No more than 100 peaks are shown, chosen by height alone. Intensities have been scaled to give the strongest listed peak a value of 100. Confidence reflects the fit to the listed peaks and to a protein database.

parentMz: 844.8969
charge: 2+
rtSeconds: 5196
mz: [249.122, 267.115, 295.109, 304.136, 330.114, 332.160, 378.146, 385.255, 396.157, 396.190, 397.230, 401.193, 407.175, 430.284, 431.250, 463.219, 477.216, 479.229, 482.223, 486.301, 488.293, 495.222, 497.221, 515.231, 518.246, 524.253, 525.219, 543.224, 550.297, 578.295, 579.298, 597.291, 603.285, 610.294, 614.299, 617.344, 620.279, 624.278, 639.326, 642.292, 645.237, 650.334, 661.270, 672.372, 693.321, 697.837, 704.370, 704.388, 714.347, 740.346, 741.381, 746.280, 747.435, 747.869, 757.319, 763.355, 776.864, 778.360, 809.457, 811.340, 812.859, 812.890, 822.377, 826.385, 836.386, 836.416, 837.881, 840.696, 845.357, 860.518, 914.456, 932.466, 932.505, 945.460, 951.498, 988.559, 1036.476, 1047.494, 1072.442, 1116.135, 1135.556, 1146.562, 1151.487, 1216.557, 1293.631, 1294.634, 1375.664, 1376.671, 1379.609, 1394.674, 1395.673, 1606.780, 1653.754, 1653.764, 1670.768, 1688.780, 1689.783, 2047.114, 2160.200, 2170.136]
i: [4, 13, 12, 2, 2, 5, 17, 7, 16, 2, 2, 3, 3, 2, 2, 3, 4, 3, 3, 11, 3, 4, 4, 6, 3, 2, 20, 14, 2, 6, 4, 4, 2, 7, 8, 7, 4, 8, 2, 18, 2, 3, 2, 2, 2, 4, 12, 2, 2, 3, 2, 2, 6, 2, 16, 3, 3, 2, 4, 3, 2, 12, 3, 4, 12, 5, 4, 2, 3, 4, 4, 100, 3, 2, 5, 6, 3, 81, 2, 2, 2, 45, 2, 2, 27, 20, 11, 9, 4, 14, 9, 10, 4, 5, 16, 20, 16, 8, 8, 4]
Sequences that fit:
1. M[Oxidation]FTFVDPMSMTPLR - 0.99
Mods: oxidation on M1 | Chemical formula: C75H117N17O21S3 | Monoisotopic mass: 1687.7772 Da | Error: +1.2 ppm | Explained intensity: 71% | Neutral mass: 1687.779 Da | Residues whose order the peaks leave open: M1-F2, P7-M8, P12-R14
Fragment matches: 249.122 = int. FT, 267.115 = a2, 295.109 = b2, 332.160 = b3-64, 378.146 = b3-18, 385.255 = y3, 396.157 = b3, 396.190 = int. FTF, 463.219 = int. TFVD, 479.229 = b4-64, 486.301 = y4, 515.231 = a4, 524.253 = y9^2+, 525.219 = b4-18, 543.224 = b4, 578.295 = b5-64, 579.298 = b5-64 13C, 614.299 = a5, 617.344 = y5, 624.278 = b5-18, 642.292 = b5, 693.321 = b6-64, 697.837 = y12^2+, 704.370 = y6, 757.319 = b6, 812.890 = parent-64^2+, 836.386 = parent-17^2+, 914.456 = y8-18, 932.466 = y8, 1047.494 = y9, 1072.442 = b9, 1146.562 = y10, 1293.631 = y11, 1294.634 = y11 13C, 1394.674 = y12, 1395.673 = y12 13C, 1688.780 = parent, 1689.783 = parent 13C

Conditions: The sample was digested using trypsin. Recorded on timsTOF Pro.